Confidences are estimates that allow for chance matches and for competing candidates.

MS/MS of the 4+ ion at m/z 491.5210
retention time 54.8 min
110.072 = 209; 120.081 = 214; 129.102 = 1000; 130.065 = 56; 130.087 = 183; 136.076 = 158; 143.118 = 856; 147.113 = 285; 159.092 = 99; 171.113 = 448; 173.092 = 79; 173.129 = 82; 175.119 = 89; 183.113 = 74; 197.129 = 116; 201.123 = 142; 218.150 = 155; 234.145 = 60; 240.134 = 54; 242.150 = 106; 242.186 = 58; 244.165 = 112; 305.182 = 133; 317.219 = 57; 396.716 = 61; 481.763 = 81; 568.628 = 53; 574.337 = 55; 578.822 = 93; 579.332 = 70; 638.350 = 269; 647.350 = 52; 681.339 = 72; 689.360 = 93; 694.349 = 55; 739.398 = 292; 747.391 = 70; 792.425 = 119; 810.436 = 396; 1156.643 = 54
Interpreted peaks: 110.072 (imm(H)), 129.102 (y1-H2O), 130.087 (y1-NH3), 147.113 (y1), 159.092 (imm(W)), 201.123 (y2-NH3), 218.150 (y2), 242.186 (b2), 317.219 (y3), 574.337 (y5), 578.822 (y10++), 638.350 (y11-H2O++), 647.350 (y11++), 689.360 (y6), 747.391 (y13++), 1156.643 (y10)
Likeliest peptide: LKEVAEHPEKIDAWVAK [99%]
Mods: none
Mass error: -1.3 ppm
Cleavages seen: 9 of 16
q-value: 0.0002
Protein match: Uncharacterized protein (GEV33_000299, A0A8J6HYD4)
Protein's organism: Tenebrio molitor
Measured neutral mass: 1962.055 Da
Probable second peptide in the scan: GLATFSVSAK/2 at m/z 490.77, with 171.113 (b2), 242.150 (b3), 305.182 (y3), 739.398 (y7), 810.436 (y8)

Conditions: Sample origin: Tenebrio molitor. Gonad proteins digested to peptides; EASY-nLC 1200 with C18 trap and 15 cm analytical column, 120-min gradient, Q Exactive HF, data-dependent acquisition. The sample was digested using trypsin. Fragmentation by HCD; spectra measured on Q Exactive HF.